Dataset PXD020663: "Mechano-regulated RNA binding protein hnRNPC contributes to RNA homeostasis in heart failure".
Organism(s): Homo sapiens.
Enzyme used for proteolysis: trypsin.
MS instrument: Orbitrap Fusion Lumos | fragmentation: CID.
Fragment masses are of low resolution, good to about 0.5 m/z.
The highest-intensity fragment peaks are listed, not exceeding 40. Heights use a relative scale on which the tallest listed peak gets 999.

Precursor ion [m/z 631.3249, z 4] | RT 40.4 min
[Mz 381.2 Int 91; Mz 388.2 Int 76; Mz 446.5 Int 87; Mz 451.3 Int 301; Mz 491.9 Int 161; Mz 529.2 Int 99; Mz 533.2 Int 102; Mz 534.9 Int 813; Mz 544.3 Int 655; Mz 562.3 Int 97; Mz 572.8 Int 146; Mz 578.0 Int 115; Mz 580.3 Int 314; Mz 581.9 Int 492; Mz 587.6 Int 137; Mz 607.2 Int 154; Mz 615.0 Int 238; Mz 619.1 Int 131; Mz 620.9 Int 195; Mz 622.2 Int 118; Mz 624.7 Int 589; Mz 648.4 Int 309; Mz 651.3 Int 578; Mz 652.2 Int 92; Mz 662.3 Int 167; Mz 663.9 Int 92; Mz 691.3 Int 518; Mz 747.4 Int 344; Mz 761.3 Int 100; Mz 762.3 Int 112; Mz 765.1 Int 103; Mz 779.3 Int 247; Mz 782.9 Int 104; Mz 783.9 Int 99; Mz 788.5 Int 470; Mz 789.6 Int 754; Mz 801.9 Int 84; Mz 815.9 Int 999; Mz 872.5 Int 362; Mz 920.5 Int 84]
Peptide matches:
1) [TMTpro]-VEEEEERC[Carbamidomethyl]QHLQAEK[TMTpro], near certain
PTMs: a TMTpro tag on the N-terminus, carbamidomethylation on C8 and a TMTpro tag on K15; Theoretical neutral mass: 2521.2728 Da; Bonds covered: 9 of 14; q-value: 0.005; Protein: Myosin-9 (MYH9, P35579); Measured neutral mass: 2521.270 Da
Peak assignments: 451.3 is y1, 580.3 is y2, 651.3 is y3, 779.3 is y4, 801.9 is y10^2, 534.9 is y10^3, 533.2 is b2, 662.3 is b3, 920.5 is b5, 747.4 is b9^2, 815.9 is b10^2, 544.3 is b10^3, 872.5 is b11^2, 581.9 is b11^3, 624.7 is b12^3, 648.4 is b13^3, 691.3 is b14^3, 562.3 is y2-H2O, 761.3 is y4-H2O, 762.3 is y4-NH3, 652.2 is y3 13C